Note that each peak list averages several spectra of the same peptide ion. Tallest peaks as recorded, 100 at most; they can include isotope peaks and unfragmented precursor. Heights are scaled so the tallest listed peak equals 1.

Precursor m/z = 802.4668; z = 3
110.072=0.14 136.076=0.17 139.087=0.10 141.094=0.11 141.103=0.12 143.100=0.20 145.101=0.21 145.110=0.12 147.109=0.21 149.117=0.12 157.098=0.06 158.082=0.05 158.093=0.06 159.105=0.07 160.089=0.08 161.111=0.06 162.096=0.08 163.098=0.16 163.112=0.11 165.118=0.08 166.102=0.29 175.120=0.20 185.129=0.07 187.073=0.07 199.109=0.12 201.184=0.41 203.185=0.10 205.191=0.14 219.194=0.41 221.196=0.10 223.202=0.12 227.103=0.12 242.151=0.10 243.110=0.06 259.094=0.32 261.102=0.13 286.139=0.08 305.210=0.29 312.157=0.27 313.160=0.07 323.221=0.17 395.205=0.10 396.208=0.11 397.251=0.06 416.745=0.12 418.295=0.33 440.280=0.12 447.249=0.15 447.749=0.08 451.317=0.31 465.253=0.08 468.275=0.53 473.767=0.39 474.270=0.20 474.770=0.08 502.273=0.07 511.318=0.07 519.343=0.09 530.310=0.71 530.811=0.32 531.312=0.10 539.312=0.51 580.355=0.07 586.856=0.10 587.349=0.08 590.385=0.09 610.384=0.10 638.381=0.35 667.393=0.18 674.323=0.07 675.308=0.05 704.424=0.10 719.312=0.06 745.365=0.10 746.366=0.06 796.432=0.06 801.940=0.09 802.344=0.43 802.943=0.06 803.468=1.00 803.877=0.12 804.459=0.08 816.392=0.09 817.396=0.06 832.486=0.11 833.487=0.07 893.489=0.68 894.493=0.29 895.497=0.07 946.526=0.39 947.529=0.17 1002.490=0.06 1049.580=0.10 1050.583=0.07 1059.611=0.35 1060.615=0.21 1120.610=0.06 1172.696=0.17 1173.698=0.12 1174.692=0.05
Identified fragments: 451.317 -> y1 +K(+304.21) | 580.355 -> y2 +E | 667.393 -> y3 +S | 796.432 -> y4 +E | 893.489 -> y5 +P | 447.249 -> y5²⁺ | 1049.580 -> y7 +GV | 1120.610 -> y8 +A | 418.295 -> b1 +(+304.21)-I | 519.343 -> b2 +T | 590.385 -> b3 +A | 704.424 -> b4 +N | 832.486 -> b5 +Q | 946.526 -> b6 +N | 1059.611 -> b7 +L | 1172.696 -> b8 +I | 242.151 -> internal-IAG | 305.210 -> intact tag | 447.749 -> y5²⁺ iso1 | 833.487 -> b5 iso1 | 894.493 -> y5 iso1 | 895.497 -> y5 iso2 | 947.529 -> b6 iso1 | 1050.583 -> y7 iso1 | 1060.615 -> b7 iso1 | 1173.698 -> b8 iso1 | 1174.692 -> b8 iso2
Putative IDs:
* (+304.21)-ITANQNLIIAGVPESEK(+304.21): 0.99
Modified residues: an iTRAQ 8-plex tag on the N-terminus and an iTRAQ 8-plex tag on K17; Molecular formula: C92[13C]14H181N27[15N]2O33; Calculated monoisotopic mass: 2404.3787 Da; Bonds covered: 15 of 16; From protein: Sulfite reductase [NADPH] hemoprotein beta-component (cysI, P17846); Organism: Escherichia coli; Stretches of unproven order: G11-V12

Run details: Sample: Escherichia coli. Tandem mass spectra were obtained by HCD.